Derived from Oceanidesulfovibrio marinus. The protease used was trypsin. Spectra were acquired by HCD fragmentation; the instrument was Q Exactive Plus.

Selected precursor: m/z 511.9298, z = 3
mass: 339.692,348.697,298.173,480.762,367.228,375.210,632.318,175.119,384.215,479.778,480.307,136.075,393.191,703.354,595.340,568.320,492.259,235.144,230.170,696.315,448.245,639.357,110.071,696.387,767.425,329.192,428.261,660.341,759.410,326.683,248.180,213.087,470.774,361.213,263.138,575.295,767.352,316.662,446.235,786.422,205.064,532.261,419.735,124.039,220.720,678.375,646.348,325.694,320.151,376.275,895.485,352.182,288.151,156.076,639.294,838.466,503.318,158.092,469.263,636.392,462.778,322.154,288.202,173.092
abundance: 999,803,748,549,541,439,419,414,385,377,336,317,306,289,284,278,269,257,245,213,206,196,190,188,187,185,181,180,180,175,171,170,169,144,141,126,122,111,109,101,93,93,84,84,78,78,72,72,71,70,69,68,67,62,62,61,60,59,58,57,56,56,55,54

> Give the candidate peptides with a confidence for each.
1. [TMT6plex]-HIDTAAGM[Oxidation]VAM[Oxidation]R	99%

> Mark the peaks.
y_1 175.12, y_2 322.15, y_3 393.19, y_4 492.26, y_5 639.29, y_5^2+ 320.15, y_6 696.32, y_7 767.35, b_1 367.23, b_3 595.34, b_3^2+ 298.17, b_4 696.39, b_4^2+ 348.70, b_5 767.43, b_5^2+ 384.22, b_6 838.47, b_6^2+ 419.74, b_7 895.49, b_7^2+ 448.25, y_1-NH3 158.09, y_3-CH4SO 329.19, y_4-CH4SO 428.26, y_5-CH4SO 575.30, y_5-CH4SO^2+ 288.15, y_6-CH4SO 632.32, y_7-CH4SO 703.35, b_4-H2O 678.38, b_4-H2O^2+ 339.69, b_5-H2O^2+ 375.21, int TA 173.09, int GM[Oxidation] 205.06, immonium H 110.07, cleaved tag 230.17

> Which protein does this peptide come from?
Acyl-CoA thioesterase (DQK91_03165, A0A6P1ZJ13), residues 36 to 47.

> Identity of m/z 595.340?
The peak at m/z 595.340 is assigned to b_3, which represents the first 3 residues (HID), charge 1+.

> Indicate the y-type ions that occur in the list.
y1, y2, y3, y4, y5, y6 and y7.